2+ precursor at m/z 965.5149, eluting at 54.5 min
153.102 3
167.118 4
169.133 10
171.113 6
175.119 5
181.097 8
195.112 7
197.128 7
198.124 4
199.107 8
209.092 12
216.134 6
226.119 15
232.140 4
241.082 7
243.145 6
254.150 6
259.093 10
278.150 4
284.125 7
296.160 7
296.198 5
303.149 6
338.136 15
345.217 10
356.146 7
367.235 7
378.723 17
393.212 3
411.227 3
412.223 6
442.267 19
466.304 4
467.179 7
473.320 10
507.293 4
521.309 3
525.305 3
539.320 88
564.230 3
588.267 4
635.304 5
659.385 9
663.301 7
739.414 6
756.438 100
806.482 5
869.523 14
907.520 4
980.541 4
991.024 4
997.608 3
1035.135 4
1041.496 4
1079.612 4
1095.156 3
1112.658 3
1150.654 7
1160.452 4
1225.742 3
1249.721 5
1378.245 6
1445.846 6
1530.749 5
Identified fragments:
345.217: y3
442.267: y4
539.320: y5
806.482: y8
980.541: y10
1079.612: y11
1150.654: y12
1249.721: y13
1445.846: y15
356.146: b3
521.309: y5-H2O
209.092: b2-H2O
338.136: b3-H2O
467.179: b4-H2O
564.230: b5-H2O
663.301: b6-H2O
199.107: a2
278.150: internal PPT-H2O
296.160: internal PPT
296.198: internal PVV
367.235: internal PVVA
393.212: internal PPPT
466.304: internal PVVAV
Best match: EPEEPVVAVSSPAVPPPTK
How sure: confident
Could also be: n/a
PTMs: none; Formula: C87H140N20O29; Monoisotopic mass: 1929.0095 Da; Precursor mass error: +3.0 ppm; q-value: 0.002; Taxon: Homo sapiens; Observed mass: 1929.015 Da; Order not fixed by the main ion series: E1-E3, P5-V6, P12-V14, P17-K19

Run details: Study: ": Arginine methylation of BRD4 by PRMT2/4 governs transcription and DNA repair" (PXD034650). Source organism: Homo sapiens. Myc-BRD4 immunoprecipitated from transfected HEK293T, SDS-PAGE band excised, in-gel trypsin digestion; nanoLC C18 (50 cm) 180 min gradient on Orbitrap Fusion Lumos, DDA with alternating HCD/ETD. Sample conditions: strain: HEK293T; material: Myc-BRD4 immunoprecipitate gel band; genotype: overexpression of Myc-BRD4. Protease for the digest: trypsin. Spectra were acquired by HCD fragmentation; the instrument was Orbitrap Fusion Lumos.